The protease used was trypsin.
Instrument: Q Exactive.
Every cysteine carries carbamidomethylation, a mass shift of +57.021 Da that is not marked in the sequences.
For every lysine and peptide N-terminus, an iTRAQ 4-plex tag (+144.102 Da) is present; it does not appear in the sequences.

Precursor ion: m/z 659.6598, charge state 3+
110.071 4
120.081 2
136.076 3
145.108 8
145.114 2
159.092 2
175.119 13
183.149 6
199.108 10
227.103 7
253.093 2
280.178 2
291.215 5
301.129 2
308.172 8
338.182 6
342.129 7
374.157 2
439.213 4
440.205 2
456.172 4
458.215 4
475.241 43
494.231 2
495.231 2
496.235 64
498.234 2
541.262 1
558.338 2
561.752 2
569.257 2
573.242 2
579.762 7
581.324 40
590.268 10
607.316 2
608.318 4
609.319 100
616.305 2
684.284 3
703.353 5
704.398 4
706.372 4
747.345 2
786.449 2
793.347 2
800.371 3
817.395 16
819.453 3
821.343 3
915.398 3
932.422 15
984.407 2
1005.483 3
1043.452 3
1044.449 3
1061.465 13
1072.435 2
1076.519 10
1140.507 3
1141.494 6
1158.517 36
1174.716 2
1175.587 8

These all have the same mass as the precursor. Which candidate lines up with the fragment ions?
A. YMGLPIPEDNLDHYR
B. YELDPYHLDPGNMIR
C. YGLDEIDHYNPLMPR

A. A count of matched b and y ions gives 16 for A, 3 for B and 2 for C.

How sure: 99%
Peak labels: 175.119 y1+, 338.182 y2+, 475.241 y3+, 590.268 y4+, 703.353 y5+, 817.395 y6+, 932.422 y7+, 1061.465 y8+, 1158.517 y9+, 579.762 y9++, 308.172 b1+, 439.213 b2+, 496.235 b3+, 609.319 b4+, 706.372 b5+, 819.453 b6+, 458.215 y3-NH3+, 573.242 y4-NH3+, 800.371 y6-NH3+, 915.398 y7-NH3+, 1043.452 y8-H2O+, 1140.507 y9-H2O+, 1141.494 y9-NH3+, 280.178 a1+, 581.324 a4+, 199.108 internal-PE-CO, 227.103 internal-PE, 253.093 internal-DH, 301.129 internal-HY, 342.129 internal-PED, 456.172 internal-PEDN, 569.257 internal-PEDNL, 684.284 internal-PEDNLD, 110.071 immonium H, 136.076 immonium Y, 145.108 intact tag, 1044.449 y8-H2O+ isotope